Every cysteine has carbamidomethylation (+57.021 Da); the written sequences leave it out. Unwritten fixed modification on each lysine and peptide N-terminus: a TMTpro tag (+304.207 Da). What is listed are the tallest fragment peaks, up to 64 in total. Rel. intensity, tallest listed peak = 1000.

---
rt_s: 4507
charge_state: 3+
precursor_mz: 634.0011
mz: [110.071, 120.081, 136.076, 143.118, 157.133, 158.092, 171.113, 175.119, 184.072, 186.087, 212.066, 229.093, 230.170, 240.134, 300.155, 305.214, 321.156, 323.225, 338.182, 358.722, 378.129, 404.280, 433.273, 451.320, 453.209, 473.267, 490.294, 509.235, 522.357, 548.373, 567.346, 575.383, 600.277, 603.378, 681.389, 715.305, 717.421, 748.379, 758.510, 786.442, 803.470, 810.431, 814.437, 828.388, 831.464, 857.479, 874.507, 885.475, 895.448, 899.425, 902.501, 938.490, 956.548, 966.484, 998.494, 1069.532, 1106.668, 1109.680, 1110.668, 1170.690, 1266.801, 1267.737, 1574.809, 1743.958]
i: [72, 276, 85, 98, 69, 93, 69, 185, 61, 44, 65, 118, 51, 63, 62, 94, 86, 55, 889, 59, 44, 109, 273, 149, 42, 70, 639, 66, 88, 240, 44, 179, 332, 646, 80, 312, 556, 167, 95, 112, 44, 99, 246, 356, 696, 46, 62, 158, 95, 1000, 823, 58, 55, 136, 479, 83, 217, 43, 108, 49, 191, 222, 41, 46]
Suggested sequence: QGLNNAVALDFDYR
Certainty: high
Alternatives: -
Mods: only the fixed ones
Intensity explained: 75%
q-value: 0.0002
Order not fixed by the main ion series: none
Explained peaks: imm(F) = 120.081; imm(Y) = 136.076; int. GL-CO = 143.118; y1-NH3 = 158.092; int. GL = 171.113; y1 = 175.119; int. NA = 186.087; int. NN = 229.093; int. ALD = 300.155; cleaved tag = 305.214; y2-NH3 = 321.156; y2 = 338.182; int. DFD = 378.129; b1 = 433.273; y3 = 453.209; b2-NH3 = 473.267; b2 = 490.294; a3 = 575.383; y4 = 600.277; b3 = 603.378; y5 = 715.305; b4 = 717.421; a5 = 803.470; b5-NH3 = 814.437; y6 = 828.388; b5 = 831.464; a6 = 874.507; b6-NH3 = 885.475; y7 = 899.425; b6 = 902.501; y8 = 998.494; y9 = 1069.532

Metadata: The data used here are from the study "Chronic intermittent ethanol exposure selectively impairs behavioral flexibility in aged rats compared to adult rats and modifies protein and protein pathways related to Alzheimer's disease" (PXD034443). Source organism: Rattus norvegicus. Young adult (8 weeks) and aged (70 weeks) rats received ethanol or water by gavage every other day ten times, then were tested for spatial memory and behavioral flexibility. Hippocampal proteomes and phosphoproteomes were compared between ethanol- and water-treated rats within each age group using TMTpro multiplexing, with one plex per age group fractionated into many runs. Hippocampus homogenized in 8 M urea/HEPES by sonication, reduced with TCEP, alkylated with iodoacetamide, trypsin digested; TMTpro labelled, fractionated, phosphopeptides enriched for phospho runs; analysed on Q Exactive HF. Experimental condition: material: hippocampus; time: aged (70 weeks old at start); tmt mix: ethanol gavage and water gavage rats; fraction: 24. Digestion of the proteins employed trypsin. Analysis was carried out on Q Exactive HF.